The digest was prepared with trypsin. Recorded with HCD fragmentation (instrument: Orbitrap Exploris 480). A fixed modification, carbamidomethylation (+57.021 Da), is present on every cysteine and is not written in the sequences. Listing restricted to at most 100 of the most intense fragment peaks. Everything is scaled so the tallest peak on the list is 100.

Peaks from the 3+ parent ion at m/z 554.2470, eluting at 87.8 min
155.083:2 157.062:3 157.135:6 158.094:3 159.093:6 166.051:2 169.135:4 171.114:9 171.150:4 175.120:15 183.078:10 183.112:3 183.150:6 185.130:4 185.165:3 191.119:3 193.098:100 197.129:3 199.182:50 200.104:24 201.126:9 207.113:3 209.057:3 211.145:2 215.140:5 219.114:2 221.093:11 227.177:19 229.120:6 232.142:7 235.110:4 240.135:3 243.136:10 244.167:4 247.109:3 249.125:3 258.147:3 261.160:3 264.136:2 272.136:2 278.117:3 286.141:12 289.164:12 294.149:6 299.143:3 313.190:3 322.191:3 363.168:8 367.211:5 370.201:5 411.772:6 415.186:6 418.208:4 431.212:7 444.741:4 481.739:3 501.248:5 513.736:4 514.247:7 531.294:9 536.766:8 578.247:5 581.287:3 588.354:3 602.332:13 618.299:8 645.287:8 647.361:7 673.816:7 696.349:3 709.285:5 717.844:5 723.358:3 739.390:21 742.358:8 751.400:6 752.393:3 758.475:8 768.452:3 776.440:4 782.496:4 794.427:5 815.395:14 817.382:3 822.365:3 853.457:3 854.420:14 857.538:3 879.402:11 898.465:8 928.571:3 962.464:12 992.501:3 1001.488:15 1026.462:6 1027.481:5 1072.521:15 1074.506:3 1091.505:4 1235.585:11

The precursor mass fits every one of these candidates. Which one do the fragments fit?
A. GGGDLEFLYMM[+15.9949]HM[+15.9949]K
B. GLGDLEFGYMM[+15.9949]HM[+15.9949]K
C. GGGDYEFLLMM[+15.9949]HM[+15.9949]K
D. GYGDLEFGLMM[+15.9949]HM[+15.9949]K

Candidate D: GYGDLEFGLMM[+15.9949]HM[+15.9949]K. Matched b and y ion counts: 4 for A, 5 for B, 5 for C and 10 for D.

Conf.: probable
Not ruled out: GYGDLEFGLM[+15.9949]MHM[+15.9949]K, outside chance
Fragment assignments (first sequence): 294.149: y2 +M[+15.9949]K, 431.212: y3 +H, 578.247: y4 +M[+15.9949], 709.285: y5 +M, 822.365: y6 +L, 879.402: y7 +G, 1026.462: y8 +F, 513.736: y8^2, 221.093: b2 +GY, 278.117: b3 +G, 367.211: y3-CH4SO, 514.247: y4-CH4SO, 645.287: y5-CH4SO, 815.395: y7-CH4SO, 962.464: y8-CH4SO, 481.739: y8-CH4SO^2, 1091.505: y9-CH4SO, 193.098: a2, 286.141: int GDL, 415.186: int GDLE